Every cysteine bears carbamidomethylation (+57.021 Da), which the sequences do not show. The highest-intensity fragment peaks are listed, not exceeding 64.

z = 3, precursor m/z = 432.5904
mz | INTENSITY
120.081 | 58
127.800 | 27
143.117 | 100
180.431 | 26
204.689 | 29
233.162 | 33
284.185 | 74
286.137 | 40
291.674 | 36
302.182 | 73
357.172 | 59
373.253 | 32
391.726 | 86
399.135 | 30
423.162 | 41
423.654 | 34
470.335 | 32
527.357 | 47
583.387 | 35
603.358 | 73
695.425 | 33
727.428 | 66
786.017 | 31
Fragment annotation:
  143.117 a2
  286.137 b3
  357.172 b4
  470.335 y4
  527.357 y5
  727.428 y7
Candidate: GLDAIVAEGPLIK, probability 90%
PTMs: none
Molecular formula: C59H102N14O18
Calculated monoisotopic mass: 1294.7497 Da
Error: -0.2 ppm
Share of listed intensity explained: 31%
Bond coverage: 5 of 12
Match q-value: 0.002
Source protein: Elongation factor G, mitochondrial (gfm-1, Q9XV52)
Organism: Caenorhabditis elegans
Order not shown by the fragments: G1-D3, I5-V6, A7-E8, P10-K13

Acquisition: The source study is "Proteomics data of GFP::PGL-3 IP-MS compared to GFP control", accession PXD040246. Source species: Caenorhabditis elegans. Experimental condition: material: embryos; treatment: heat stress (26 °C); extract: GFP-Trap immunoprecipitation. Proteins were digested with trypsin. Spectra were acquired by HCD fragmentation; the instrument was Orbitrap Exploris 480.